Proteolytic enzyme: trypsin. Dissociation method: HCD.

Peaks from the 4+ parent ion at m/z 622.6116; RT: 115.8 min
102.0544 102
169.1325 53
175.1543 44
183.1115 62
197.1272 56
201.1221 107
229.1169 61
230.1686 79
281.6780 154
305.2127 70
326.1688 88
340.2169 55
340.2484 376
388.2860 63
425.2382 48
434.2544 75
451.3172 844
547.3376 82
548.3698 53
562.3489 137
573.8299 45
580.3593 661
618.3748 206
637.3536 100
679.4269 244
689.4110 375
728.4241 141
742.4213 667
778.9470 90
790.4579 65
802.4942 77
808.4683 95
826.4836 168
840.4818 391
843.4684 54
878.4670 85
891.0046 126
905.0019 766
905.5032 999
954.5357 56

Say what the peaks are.
m/z 451.3172: y1
m/z 580.3593: y2
m/z 679.4269: y3
m/z 340.2169: y3++
m/z 808.4683: y4
m/z 778.9470: y11++
m/z 843.4684: y12++
m/z 434.2544: b1
m/z 547.3376: b2
m/z 618.3748: b3
m/z 689.4110: b4
m/z 802.4942: b5
m/z 637.3536: b9++
m/z 742.4213: b11++
m/z 840.4818: b13++
m/z 905.0019: b14++
m/z 954.5357: b15++
m/z 562.3489: y2-H2O
m/z 281.6780: y2-H2O++
m/z 790.4579: y4-H2O
m/z 891.0046: y13-H2O++
m/z 169.1325: int PV-CO
m/z 197.1272: int PV
m/z 201.1221: int VE-CO
m/z 229.1169: int VE
m/z 326.1688: int PVE
m/z 425.2382: int PVEV
m/z 102.0544: imm(E)
m/z 305.2127: intact tag
m/z 905.5032: b14++ M+1

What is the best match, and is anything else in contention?
[+304.2071]-EIAALEGERPLPVEVEK[+304.2071] (prob. 0.99)

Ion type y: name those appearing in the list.
y1, y2, y3, y4, y11 and y12.